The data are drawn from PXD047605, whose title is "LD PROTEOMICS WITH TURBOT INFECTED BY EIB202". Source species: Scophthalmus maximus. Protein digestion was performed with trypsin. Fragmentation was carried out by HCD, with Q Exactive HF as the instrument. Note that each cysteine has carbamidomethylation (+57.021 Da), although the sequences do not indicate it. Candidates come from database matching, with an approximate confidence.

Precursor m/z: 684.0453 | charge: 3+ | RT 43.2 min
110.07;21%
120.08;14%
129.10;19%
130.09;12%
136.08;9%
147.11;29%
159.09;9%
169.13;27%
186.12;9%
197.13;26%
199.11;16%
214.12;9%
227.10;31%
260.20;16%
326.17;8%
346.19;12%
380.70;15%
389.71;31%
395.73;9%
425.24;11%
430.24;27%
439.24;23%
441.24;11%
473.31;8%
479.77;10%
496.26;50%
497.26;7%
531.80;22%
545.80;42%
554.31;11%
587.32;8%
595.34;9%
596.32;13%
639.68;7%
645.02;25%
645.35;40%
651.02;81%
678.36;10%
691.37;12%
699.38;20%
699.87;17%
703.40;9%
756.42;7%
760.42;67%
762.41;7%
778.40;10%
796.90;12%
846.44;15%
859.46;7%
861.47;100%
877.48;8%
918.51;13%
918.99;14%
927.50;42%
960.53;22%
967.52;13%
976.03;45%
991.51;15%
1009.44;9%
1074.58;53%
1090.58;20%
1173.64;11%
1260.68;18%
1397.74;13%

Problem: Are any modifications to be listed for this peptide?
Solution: No, there is none to report.

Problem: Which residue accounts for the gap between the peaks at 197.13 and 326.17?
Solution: Difference 129.04, in line with glutamate (E) (residue mass 129.04).

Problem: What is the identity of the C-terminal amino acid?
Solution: The residue is lysine (K).

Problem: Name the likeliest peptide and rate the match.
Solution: VPETLIHSVNVTGTENVIK, probability 99%

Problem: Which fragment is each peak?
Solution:
y1 +K: 147.11
y2 +I: 260.20
y4 +NV: 473.31
y6 +TE: 703.40
y7 +G: 760.42
y8 +T: 861.47
y9 +V: 960.53
y10 +N: 1074.58
y11 +V: 1173.64
y11^2: 587.32
y12 +S: 1260.68
y13 +H: 1397.74
y13^2: 699.38
y17^2: 927.50
y18^2 +P: 976.03
y18^3: 651.02
b2 +VP: 197.13
b3 +E: 326.17
b7^2: 395.73
b8 +S: 877.48
b8^2: 439.24
b10 +VN: 1090.58
b10^2: 545.80
b11^2 +V: 595.34
b16^2: 846.44
y1-18: 129.10
y1-17: 130.09
y17-18^2: 918.51
y17-17^2: 918.99
y18-17^2: 967.52
b8-18: 859.46
b8-18^2: 430.24
b9-18^2: 479.77
a2: 169.13
p-17^3: 678.36
VN-28 internal: 186.12
PE-28 internal: 199.11
VN internal: 214.12
PE internal: 227.10
PETL internal: 441.24
PETLIH internal: 691.37
immonium H: 110.07